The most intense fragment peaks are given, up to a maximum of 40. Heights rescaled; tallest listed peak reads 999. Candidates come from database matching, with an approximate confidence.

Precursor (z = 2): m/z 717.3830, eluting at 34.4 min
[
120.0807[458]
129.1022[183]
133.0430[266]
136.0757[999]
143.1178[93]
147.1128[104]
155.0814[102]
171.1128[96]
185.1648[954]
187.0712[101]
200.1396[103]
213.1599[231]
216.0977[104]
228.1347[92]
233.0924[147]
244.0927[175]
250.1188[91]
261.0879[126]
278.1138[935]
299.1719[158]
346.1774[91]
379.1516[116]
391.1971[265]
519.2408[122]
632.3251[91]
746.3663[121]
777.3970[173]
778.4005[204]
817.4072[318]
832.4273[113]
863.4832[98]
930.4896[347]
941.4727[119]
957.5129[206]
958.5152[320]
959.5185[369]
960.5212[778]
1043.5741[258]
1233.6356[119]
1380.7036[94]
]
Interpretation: YNILLANIQEDK (low, 50%) / YNLLLANIQEDK (low, 50%)
Mass alone cannot separate the I and L versions.
Neutral mass: 1432.751 Da
Identified fragments for the first candidate:
147.1128 → y1+
519.2408 → y4+
632.3251 → y5+
746.3663 → y6+
817.4072 → y7+
930.4896 → y8+
278.1138 → b2+
391.1971 → b3+
129.1022 → y1-H2O+
261.0879 → b2-NH3+
250.1188 → a2+
299.1719 → internal LAN
136.0757 → Y immonium

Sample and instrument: Proteins were cut into peptides with trypsin. Data were collected with HCD fragmentation on Q Exactive HF.